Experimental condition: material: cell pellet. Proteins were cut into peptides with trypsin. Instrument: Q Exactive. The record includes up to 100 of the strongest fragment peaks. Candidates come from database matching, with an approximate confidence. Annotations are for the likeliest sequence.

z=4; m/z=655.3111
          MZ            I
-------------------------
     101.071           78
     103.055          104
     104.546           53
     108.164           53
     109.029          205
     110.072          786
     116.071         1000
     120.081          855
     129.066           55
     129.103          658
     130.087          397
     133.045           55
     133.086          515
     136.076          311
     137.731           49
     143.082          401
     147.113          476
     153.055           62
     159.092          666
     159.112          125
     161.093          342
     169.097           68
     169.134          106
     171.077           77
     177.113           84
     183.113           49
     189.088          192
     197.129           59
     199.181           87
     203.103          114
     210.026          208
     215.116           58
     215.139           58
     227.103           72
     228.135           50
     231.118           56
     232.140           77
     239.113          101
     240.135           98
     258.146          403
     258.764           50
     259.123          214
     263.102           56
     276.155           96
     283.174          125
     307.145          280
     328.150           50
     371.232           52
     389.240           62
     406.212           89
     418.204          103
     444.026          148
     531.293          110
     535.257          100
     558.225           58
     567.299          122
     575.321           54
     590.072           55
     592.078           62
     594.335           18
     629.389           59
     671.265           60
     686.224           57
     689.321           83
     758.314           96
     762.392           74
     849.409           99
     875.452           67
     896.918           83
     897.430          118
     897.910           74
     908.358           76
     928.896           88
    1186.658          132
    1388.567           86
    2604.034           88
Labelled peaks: 120.081 is Imm-F; 110.072 is Imm-H; 159.092 is Imm-W; 129.103 is y1-H2O; 147.113 is y1; 258.146 is y2-H2O; 130.087 is y1-NH3; 161.093 is a2; 189.088 is b2; 1186.658 is y9; 276.155 is y2; 171.077 is b2-H2O; 389.240 is y3; 575.321 is y4; 371.232 is y3-H2O; 228.135 is internal LGG
Possible identities: {"STNGDTHLGGDDFDNRIVEWLEK": 0.90}
Modifications: none
Chemical formula: C112H168N32O41
Explained intensity: 42%
Bond coverage: 6 of 22
Source protein: Chaperone protein DnaK (dnaK, A0AA87TFF2)
Measured neutral mass: 2617.215 Da
Order taken from the database: S1-T2, N3-D14, N15-E19